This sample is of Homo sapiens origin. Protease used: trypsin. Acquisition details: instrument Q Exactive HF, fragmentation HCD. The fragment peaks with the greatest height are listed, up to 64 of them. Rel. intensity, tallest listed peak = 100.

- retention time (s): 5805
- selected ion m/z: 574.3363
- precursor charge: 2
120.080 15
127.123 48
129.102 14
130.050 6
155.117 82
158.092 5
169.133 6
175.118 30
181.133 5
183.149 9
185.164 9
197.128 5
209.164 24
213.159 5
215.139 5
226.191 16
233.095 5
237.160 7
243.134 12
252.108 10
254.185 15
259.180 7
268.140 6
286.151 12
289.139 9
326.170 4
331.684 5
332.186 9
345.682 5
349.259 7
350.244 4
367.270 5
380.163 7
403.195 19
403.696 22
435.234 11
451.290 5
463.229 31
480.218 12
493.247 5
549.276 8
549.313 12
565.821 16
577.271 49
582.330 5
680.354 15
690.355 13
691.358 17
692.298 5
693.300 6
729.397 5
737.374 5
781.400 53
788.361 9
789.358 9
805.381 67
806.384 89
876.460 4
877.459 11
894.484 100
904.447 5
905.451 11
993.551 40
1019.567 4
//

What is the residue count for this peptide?
Its length is 9 residues.

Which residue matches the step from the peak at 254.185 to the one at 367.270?
The gap comes to 113.085. The residue that fits is leucine or isoleucine (L/I), residue mass 113.084.

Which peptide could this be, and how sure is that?
(+26)-KVITMFVQR
P(correct): 0.90
Could also be: n/a

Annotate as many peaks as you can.
120.080	imm(F)
127.123	a1
155.117	b1
158.092	y1-NH3
175.118	y1
185.164	int(VI-CO)
197.128	int(IT-H2O)
213.159	int(VI)
215.139	int(IT)
226.191	a2
233.095	int(TM)
237.160	b2-NH3
254.185	b2
286.151	y2-NH3
349.259	b3-H2O
350.244	b3-NH3
367.270	b3
380.163	int(TMF)
451.290	b4-NH3
493.247	int(ITMF)
549.313	y4
565.821	parent-NH3++
582.330	b5-NH3
680.354	y5
729.397	b6-NH3
781.400	y6
877.459	y7-NH3
894.484	y7
993.551	y8

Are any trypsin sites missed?
1, namely after K1.

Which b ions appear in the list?
b1, b2 and b3.

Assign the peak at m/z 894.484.
The peak at m/z 894.484 is assigned to y7, which represents the last 7 residues (ITMFVQR), charge 1+.